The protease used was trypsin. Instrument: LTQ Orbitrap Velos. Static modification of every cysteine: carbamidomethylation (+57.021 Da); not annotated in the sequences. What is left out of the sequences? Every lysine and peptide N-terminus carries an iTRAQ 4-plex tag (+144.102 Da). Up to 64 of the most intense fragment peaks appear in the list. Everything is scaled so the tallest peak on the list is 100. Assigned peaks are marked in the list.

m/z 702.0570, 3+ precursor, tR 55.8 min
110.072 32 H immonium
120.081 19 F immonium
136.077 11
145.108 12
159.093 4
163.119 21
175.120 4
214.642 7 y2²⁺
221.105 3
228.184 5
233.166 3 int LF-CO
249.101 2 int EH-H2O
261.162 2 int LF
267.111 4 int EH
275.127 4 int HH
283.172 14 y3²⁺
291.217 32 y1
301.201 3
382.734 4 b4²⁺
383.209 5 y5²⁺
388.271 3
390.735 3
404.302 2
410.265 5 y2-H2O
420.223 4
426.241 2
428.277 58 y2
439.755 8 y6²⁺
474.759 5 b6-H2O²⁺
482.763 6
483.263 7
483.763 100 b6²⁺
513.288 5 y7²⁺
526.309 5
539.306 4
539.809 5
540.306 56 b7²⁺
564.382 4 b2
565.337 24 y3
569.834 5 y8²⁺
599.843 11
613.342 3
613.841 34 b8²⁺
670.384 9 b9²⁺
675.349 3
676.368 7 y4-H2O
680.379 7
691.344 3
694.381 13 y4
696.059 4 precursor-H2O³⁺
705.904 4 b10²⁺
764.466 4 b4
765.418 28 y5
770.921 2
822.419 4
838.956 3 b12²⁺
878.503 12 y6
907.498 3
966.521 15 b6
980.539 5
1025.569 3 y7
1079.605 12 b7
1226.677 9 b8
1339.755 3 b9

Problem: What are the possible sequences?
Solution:
1) FKAESDLFLAEHHK [99%]

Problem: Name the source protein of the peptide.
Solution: Lipopolysaccharide-responsive and beige-like anchor protein (LRBA, P50851), residues 392 to 405.

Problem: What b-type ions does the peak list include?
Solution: b2, b4, b6, b7, b8, b9, b10 and b12.

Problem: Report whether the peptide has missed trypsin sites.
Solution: Cleavage did not occur after K2; the total is 1.